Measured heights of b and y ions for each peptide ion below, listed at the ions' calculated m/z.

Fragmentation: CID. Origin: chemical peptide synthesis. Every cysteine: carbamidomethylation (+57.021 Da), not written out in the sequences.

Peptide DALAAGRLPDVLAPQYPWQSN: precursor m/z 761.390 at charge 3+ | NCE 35
220.093 <17> = y2;
300.155 <18> = b3;
328.180 <8> = b7^2;
348.151 <16> = y3;
371.193 <20> = b4;
433.248 <7> = b9^2;
442.230 <30> = b5;
499.251 <17> = b6;
534.231 <20> = y4;
540.296 <182> = b11^2;
596.838 <229> = b12^2;
631.283 <248> = y5;
632.356 <999> = b13^2;
655.352 <67> = b7;
768.436 <45> = b8;
794.347 <92> = y6;
826.444 <398> = b16^2;
865.489 <26> = b9;
892.460 <15> = y15^2;
920.971 <91> = y16^2;
922.405 <45> = y7;
956.489 <58> = y17^2;
968.010 <46> = b18^2;
980.516 <26> = b10;
992.008 <47> = y18^2;
1019.458 <620> = y8;
1032.039 <447> = b19^2;
1048.550 <13> = y19^2;
1075.555 <216> = b20^2;
1079.584 <62> = b11;
1090.495 <100> = y9;
1192.668 <58> = b12;
1203.579 <15> = y10;
1263.706 <157> = b13;
1302.648 <1> = y11;
1488.817 <1> = b15;
1651.880 <4> = b16

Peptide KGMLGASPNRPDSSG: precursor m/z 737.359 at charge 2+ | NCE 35
250.103 <4> = y3;
317.164 <41> = b3;
323.173 <5> = b7^2;
365.130 <5> = y4;
366.667 <5> = y7^2;
371.699 <6> = b8^2;
415.194 <8> = y8^2;
428.721 <11> = b9^2;
430.248 <219> = b4;
458.710 <5> = y9^2;
462.183 <118> = y5;
487.270 <67> = b5;
494.228 <6> = y10^2;
506.771 <60> = b10^2;
522.739 <11> = y11^2;
555.298 <17> = b11^2;
558.307 <225> = b6;
579.281 <23> = y12^2;
618.284 <78> = y6;
645.339 <274> = b7;
656.327 <103> = b13^2;
673.312 <52> = y14^2;
699.843 <193> = b14^2;
732.327 <1> = y7;
742.392 <11> = b8;
829.380 <906> = y8;
856.435 <42> = b9;
916.412 <719> = y9;
987.449 <298> = y10;
1012.536 <228> = b10;
1044.470 <999> = y11;
1109.588 <2> = b11;
1157.555 <315> = y12;
1224.615 <10> = b12;
1288.595 <100> = y13;
1311.647 <3> = b13;
1345.616 <378> = y14

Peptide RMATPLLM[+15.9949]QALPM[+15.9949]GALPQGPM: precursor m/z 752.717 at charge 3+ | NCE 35
247.111 <68> = y2;
279.147 <8> = b5^2;
288.149 <4> = b2;
304.133 <10> = y3;
359.186 <13> = b3;
392.231 <29> = b7^2;
432.191 <8> = y4;
460.234 <3> = b4;
465.749 <69> = b8^2;
529.244 <69> = y5;
529.778 <69> = b9^2;
557.286 <182> = b5;
565.296 <389> = b10^2;
621.839 <464> = b11^2;
642.328 <24> = y6;
670.365 <307> = b12^2;
670.370 <307> = b6;
713.365 <43> = y7;
743.883 <607> = b13^2;
770.387 <52> = y8;
772.393 <28> = b14^2;
864.454 <138> = b16^2;
912.980 <29> = b17^2;
917.422 <39> = y9;
930.490 <77> = b8;
977.010 <55> = b18^2;
1005.520 <307> = b19^2;
1014.475 <535> = y10;
1054.047 <56> = b20^2;
1058.549 <15> = b9;
1127.559 <33> = y11;
1129.586 <33> = b10;
1198.596 <22> = y12;
1242.670 <103> = b11;
1326.654 <15> = y13;
1339.723 <999> = b12;
1614.816 <2> = b15

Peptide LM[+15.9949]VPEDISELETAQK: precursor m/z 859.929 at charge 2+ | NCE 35
261.127 <102> = b2;
275.171 <5> = y2;
346.208 <15> = y3;
360.195 <235> = b3;
447.256 <62> = y4;
457.248 <6> = b4;
567.288 <1> = y10^2;
576.299 <55> = y5;
586.291 <15> = b5;
631.809 <1> = y11^2;
680.336 <105> = y12^2;
689.383 <62> = y6;
701.317 <46> = b6;
729.870 <316> = y13^2;
803.387 <16> = y14^2;
814.401 <102> = b7;
818.425 <38> = y7;
901.434 <17> = b8;
905.457 <209> = y8;
1018.542 <77> = y9;
1030.476 <28> = b9;
1133.568 <46> = y10;
1143.560 <34> = b10;
1262.611 <25> = y11;
1272.603 <51> = b11;
1359.664 <999> = y12;
1373.651 <15> = b12;
1444.688 <14> = b13;
1458.732 <162> = y13;
1572.746 <12> = b14;
1605.768 <1> = y14

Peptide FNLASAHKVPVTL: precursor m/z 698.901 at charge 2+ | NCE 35
233.150 <87> = y2;
262.119 <145> = b2;
332.218 <16> = y3;
371.188 <16> = b7^2;
375.203 <118> = b3;
397.250 <26> = y7^2;
429.271 <550> = y4;
435.235 <14> = b8^2;
446.240 <64> = b4;
476.285 <27> = y9^2;
484.769 <41> = b9^2;
511.803 <101> = y10^2;
528.339 <129> = y5;
533.272 <155> = b5;
533.296 <155> = b10^2;
568.345 <341> = y11^2;
582.830 <578> = b11^2;
604.309 <45> = b6;
625.367 <112> = y12^2;
633.354 <871> = b12^2;
656.434 <192> = y6;
741.368 <162> = b7;
793.493 <216> = y7;
864.530 <102> = y8;
869.463 <160> = b8;
951.562 <426> = y9;
968.531 <999> = b9;
1022.599 <187> = y10;
1065.584 <16> = b10;
1135.683 <35> = y11;
1164.652 <132> = b11;
1249.726 <3> = y12;
1265.700 <7> = b12

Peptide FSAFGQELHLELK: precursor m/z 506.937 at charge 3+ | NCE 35
147.113 <2> = y1;
235.108 <142> = b2;
251.665 <1> = y4^2;
260.197 <83> = y2;
306.145 <28> = b3;
320.195 <2> = y5^2;
376.737 <17> = y6^2;
389.239 <4> = y3;
441.258 <5> = y7^2;
453.213 <24> = b4;
502.324 <10> = y4;
533.798 <277> = y9^2;
565.785 <2> = b10^2;
607.332 <320> = y10^2;
630.306 <91> = b11^2;
638.293 <3> = b6;
639.382 <20> = y5;
642.851 <999> = y11^2;
686.367 <506> = y12^2;
686.848 <506> = b12^2;
752.466 <7> = y6;
767.336 <8> = b7;
880.420 <2> = b8;
881.509 <6> = y7;
1009.568 <1> = y8;
1017.479 <1> = b9;
1066.589 <3> = y9;
1259.605 <1> = b11

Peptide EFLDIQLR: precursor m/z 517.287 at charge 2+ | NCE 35
175.119 <83> = y1;
265.176 <1> = y4^2;
277.118 <60> = b2;
288.203 <325> = y2;
379.232 <172> = y6^2;
390.202 <32> = b3;
416.262 <999> = y3;
505.229 <28> = b4;
529.346 <355> = y4;
618.313 <34> = b5;
644.373 <422> = y5;
746.372 <17> = b6;
757.457 <165> = y6;
859.456 <19> = b7;
904.525 <4> = y7

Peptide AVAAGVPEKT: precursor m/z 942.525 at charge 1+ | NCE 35
313.187 <4> = b4;
370.208 <99> = b5;
377.203 <10> = y3;
469.277 <106> = b6;
474.256 <999> = y4;
566.330 <8> = b7;
573.324 <28> = y5;
630.346 <79> = y6;
695.372 <10> = b8;
701.383 <123> = y7;
772.420 <120> = y8;
823.467 <118> = b9;
871.488 <7> = y9

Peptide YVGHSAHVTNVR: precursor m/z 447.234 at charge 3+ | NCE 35
175.119 <23> = y1;
194.619 <1> = y3^2;
229.113 <2> = b4^2;
263.139 <468> = b2;
272.629 <2> = b5^2;
274.187 <23> = y2;
294.677 <85> = y5^2;
308.148 <3> = b6^2;
320.160 <42> = b3;
363.206 <325> = y6^2;
376.677 <641> = b7^2;
388.230 <100> = y3;
398.725 <45> = y7^2;
426.212 <241> = b8^2;
442.241 <1> = y8^2;
457.219 <25> = b4;
476.735 <47> = b9^2;
489.278 <696> = y4;
510.770 <301> = y9^2;
533.757 <18> = b10^2;
544.251 <17> = b5;
583.291 <19> = b11^2;
588.346 <999> = y5;
588.815 <999> = y11^2;
615.289 <31> = b6;
725.405 <110> = y6;
752.347 <120> = b7;
796.442 <107> = y7;
851.416 <1> = b8;
883.474 <142> = y8;
952.464 <1> = b9;
1066.506 <1> = b10

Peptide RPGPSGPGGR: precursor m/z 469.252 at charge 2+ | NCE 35
175.119 <97> = y1;
232.140 <12> = y2;
248.137 <3> = b5^2;
254.161 <355> = b2;
265.638 <4> = y6^2;
289.162 <7> = y3;
311.183 <34> = b3;
314.164 <102> = y7^2;
325.174 <10> = b7^2;
342.675 <16> = y8^2;
353.685 <20> = b8^2;
382.196 <53> = b9^2;
386.215 <93> = y4;
391.201 <250> = y9^2;
408.235 <23> = b4;
443.236 <108> = y5;
495.267 <83> = b5;
530.268 <29> = y6;
552.289 <211> = b6;
627.321 <120> = y7;
649.342 <18> = b7;
684.342 <412> = y8;
706.363 <126> = b8;
763.385 <322> = b9;
781.395 <999> = y9